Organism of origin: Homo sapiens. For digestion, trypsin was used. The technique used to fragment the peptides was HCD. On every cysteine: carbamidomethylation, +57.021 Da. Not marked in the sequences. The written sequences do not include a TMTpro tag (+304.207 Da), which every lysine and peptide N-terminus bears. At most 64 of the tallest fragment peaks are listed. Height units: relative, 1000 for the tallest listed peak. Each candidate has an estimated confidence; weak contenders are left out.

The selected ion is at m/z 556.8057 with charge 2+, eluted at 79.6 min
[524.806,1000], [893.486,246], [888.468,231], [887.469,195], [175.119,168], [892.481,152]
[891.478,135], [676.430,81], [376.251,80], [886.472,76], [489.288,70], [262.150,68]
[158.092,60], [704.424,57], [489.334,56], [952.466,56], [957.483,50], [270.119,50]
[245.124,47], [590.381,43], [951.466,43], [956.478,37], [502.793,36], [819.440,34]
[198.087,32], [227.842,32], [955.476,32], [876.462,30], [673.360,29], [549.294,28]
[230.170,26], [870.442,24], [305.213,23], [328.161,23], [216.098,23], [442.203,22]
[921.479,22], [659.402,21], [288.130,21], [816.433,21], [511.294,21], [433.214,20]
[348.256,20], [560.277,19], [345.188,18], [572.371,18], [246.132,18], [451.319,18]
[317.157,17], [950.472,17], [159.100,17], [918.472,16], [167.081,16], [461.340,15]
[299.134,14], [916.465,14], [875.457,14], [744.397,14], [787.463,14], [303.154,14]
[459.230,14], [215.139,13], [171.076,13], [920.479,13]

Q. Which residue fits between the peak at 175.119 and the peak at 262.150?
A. Delta = 87.031; match: serine (S) (residue mass 87.032).

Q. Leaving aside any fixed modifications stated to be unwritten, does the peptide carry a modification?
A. Yes. Modification(s): oxidation on M5.

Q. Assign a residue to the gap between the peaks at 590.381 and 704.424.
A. Observed difference: 114.043. Matching residue: asparagine (N). Residue mass: 114.043.

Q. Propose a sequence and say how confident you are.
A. ALTNM[+15.9949]SR (confidence 99%)

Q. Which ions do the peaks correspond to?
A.
- 175.119: y1
- 262.150: y2
- 376.251: b1
- 489.334: b2
- 590.381: b3
- 704.424: b4
- 158.092: y1-NH3
- 245.124: y2-NH3
- 345.188: y3-CH4SO
- 459.230: y4-CH4SO
- 560.277: y5-CH4SO
- 673.360: y6-CH4SO
- 572.371: b3-H2O
- 787.463: b5-CH4SO
- 920.479: b6-H2O
- 348.256: a1
- 461.340: a2
- 676.430: a4
- 524.806: parent-CH4SO²⁺
- 305.213: intact tag

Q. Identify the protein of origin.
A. Polymerase delta-interacting protein 3 (POLDIP3, Q9BY77), residues 249 to 255.

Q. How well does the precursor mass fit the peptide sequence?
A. Calculation gives m/z 556.8063, hence an error of -1.1 ppm.

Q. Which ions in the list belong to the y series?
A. y1 and y2.

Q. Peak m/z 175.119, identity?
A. m/z 175.119 is y1: the last residue (R), charge 1+.